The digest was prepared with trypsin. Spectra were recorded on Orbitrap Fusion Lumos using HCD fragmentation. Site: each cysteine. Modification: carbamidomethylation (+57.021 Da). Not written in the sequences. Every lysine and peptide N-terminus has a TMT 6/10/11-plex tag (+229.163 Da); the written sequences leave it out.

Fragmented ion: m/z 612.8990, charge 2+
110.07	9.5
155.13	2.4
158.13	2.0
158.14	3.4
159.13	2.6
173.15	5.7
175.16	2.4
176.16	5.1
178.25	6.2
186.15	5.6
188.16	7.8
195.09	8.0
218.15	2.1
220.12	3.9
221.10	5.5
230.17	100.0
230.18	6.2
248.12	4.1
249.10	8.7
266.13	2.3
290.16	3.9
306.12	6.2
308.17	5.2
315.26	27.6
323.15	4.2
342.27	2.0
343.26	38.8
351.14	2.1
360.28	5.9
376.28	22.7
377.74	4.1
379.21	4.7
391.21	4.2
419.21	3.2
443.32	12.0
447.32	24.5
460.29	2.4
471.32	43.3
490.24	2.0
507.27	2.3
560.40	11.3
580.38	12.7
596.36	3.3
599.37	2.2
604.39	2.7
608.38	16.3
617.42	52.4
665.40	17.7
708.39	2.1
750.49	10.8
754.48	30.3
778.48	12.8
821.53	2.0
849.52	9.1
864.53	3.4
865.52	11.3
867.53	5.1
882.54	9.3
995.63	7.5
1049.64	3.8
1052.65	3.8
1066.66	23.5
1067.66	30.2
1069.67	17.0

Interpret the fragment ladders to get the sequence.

A neutral mass of 1223.783 Da follows from the precursor at m/z 612.8990 with charge 2+.

y series, reading in from the C-terminus, initial value water plus a proton (19.018):
y1 376.28: +357.26 = K(+229.16)
y2 447.32: +71.04 = A
y3 560.40: +113.08 = L/I
y4 617.42: +57.02 = G
y5 754.48: +137.06 = H
y6 882.54: +128.06 = Q
The whole peptide (MH+) lies 342.25 above the last y ion, matching L/I with the terminal +229.16

The b-ion series, read from the N-terminus, with a start of 1.007 (one proton):
b1 343.26: +342.25 = L/I with the terminal +229.16
b2 471.32: +128.06 = Q
b3 608.38: +137.06 = H
b4 665.40: +57.02 = G
b5 778.48: +113.08 = L/I
b6 849.52: +71.04 = A
What remains between the final b ion and the whole peptide (MH+, less water)? 357.26 = K(+229.16)

Peptide matched to the spectrum: LQHGLAK, computed mass 1223.776 Da. Caveat: nothing in these steps tells L from I.

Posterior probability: 0.99
Annotation: 110.07 Imm-H | 195.09 HG internal | 230.17 tag ion | 266.13 QH internal | 308.17 HGL internal | 315.26 a_1 | 323.15 QHG internal | 343.26 b_1 | 376.28 y_1 | 377.74 y_5(2+) | 379.21 HGLA internal | 443.32 a_2 | 447.32 y_2 | 471.32 b_2 | 560.40 y_3 | 580.38 a_3 | 604.39 precursor-NH3(2+) | 608.38 b_3 | 617.42 y_4 | 665.40 b_4 | 750.49 a_5 | 754.48 y_5 | 778.48 b_5 | 821.53 a_6 | 849.52 b_6 | 865.52 y_6-NH3 | 882.54 y_6